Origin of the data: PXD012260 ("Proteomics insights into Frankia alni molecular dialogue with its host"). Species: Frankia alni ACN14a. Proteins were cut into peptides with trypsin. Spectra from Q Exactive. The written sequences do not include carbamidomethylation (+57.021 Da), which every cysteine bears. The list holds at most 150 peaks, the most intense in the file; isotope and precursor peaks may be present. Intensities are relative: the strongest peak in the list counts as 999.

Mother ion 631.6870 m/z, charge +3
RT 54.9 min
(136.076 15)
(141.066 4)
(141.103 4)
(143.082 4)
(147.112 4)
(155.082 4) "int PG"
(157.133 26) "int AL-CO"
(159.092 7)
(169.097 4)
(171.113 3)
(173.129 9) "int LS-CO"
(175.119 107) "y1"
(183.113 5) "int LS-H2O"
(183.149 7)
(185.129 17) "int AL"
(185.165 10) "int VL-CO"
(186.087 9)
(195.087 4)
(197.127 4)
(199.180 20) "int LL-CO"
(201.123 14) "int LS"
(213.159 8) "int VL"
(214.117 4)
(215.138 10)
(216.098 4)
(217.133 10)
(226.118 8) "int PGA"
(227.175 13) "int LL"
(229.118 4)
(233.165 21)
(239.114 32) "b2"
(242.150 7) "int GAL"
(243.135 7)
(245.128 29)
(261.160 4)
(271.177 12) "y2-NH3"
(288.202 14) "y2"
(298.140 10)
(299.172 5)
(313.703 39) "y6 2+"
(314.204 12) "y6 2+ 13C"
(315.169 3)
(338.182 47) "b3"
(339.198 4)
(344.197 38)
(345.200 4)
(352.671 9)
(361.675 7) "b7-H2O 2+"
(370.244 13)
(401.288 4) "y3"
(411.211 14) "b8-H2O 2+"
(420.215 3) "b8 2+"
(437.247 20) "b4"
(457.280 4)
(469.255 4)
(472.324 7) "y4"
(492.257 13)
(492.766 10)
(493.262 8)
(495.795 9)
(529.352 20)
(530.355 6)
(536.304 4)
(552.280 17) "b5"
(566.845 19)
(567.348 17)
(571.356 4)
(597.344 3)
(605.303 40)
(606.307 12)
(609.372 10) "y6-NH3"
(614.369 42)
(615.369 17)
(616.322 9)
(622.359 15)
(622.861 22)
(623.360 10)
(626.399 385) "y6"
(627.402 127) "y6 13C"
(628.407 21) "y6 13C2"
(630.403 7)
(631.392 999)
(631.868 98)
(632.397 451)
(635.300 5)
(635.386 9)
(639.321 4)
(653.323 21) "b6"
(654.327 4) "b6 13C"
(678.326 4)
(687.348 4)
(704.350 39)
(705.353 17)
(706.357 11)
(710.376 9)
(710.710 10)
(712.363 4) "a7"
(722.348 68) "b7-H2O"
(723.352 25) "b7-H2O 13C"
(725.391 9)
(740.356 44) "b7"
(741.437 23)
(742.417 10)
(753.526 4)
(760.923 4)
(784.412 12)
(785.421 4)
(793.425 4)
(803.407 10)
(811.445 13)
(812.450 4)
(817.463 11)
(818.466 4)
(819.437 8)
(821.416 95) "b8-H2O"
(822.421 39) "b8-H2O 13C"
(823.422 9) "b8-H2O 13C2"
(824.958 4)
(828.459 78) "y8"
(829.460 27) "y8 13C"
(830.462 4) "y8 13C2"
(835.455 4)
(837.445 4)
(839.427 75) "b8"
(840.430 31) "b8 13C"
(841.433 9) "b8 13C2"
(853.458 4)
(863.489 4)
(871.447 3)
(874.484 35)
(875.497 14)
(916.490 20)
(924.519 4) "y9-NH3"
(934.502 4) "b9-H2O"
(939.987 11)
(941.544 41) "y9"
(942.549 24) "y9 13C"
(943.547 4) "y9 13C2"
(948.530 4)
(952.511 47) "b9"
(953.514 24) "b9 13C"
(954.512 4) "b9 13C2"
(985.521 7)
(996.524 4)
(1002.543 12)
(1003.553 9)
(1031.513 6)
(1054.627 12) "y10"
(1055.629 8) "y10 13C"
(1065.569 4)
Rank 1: THVVDTSVLLSDPGALLR
Confidence: 0.99
Also possible: none
Chemical formula: C83H141N23O27
Theoretical neutral mass: 1892.0367 Da
Matched intensity: 41%
Bond coverage: 14 of 17
Source protein: Phosphate starvation-induced protein PhoH (FRAAL6202, Q0RCJ9)
Residues: 4-21
Organism: Frankia alni
Residues the ladder does not order: T1-H2, S11-D12, P13-G14
Probably co-isolated: FLQGIVPFEGR [z=2] - 261.160 b2, 605.303 y5, 817.463 y7, 874.484 y8, 1002.543 y9